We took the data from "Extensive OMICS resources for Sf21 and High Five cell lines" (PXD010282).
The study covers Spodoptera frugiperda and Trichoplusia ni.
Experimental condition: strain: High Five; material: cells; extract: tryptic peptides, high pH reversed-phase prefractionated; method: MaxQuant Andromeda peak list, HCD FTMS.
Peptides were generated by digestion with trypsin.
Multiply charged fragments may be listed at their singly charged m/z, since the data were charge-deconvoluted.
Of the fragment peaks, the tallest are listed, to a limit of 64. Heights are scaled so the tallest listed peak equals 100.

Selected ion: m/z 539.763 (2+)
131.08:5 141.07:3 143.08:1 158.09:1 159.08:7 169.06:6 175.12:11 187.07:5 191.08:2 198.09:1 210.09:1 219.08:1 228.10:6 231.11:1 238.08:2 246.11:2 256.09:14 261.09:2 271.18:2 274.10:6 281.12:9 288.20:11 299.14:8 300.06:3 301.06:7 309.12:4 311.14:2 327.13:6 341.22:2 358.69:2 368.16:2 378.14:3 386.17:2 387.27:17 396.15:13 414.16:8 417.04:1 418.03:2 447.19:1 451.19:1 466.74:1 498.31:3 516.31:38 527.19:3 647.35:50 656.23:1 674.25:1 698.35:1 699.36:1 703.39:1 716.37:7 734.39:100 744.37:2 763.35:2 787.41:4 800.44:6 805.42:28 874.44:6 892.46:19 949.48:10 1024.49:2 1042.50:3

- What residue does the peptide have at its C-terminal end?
  Arginine, R.

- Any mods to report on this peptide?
  No, none to report.

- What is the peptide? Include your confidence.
  * EGSASMEVLR: confident, 99%

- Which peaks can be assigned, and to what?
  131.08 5 ?
141.07 3 ?
143.08 1 ?
158.09 1 y(1)-NH3
159.08 7 a(2)
169.06 6 b(2)-H2O
175.12 11 y(1)
187.07 5 b(2)
191.08 2 int(SM-CO)
198.09 1 ?
210.09 1 ?
219.08 1 int(SM)
228.10 6 ?
231.11 1 ?
238.08 2 ?
246.11 2 a(3)
256.09 14 b(3)-H2O
261.09 2 int(ME)
271.18 2 y(2)-NH3
274.10 6 b(3)
281.12 9 ?
288.20 11 y(2)
299.14 8 ?
300.06 3 ?
301.06 7 ?
309.12 4 ?
311.14 2 ?
327.13 6 b(4)-H2O
341.22 2 ?
358.69 2 y(6)-H2O 2+
368.16 2 ?
378.14 3 ?
386.17 2 ?
387.27 17 y(3)
396.15 13 ?
414.16 8 b(5)-H2O
417.04 1 ?
418.03 2 ?
447.19 1 int(SMEV)
451.19 1 ?
466.74 1 ?
498.31 3 y(4)-H2O
516.31 38 y(4)
527.19 3 ?
647.35 50 y(5)
656.23 1 ?
674.25 1 b(7)-H2O
698.35 1 ?
699.36 1 ?
703.39 1 ?
716.37 7 y(6)-H2O
734.39 100 y(6)
744.37 2 ?
763.35 2 ?
787.41 4 y(7)-H2O
800.44 6 ?
805.42 28 y(7)
874.44 6 y(8)-H2O
892.46 19 y(8)
949.48 10 y(9)
1024.49 2 ?
1042.50 3 ?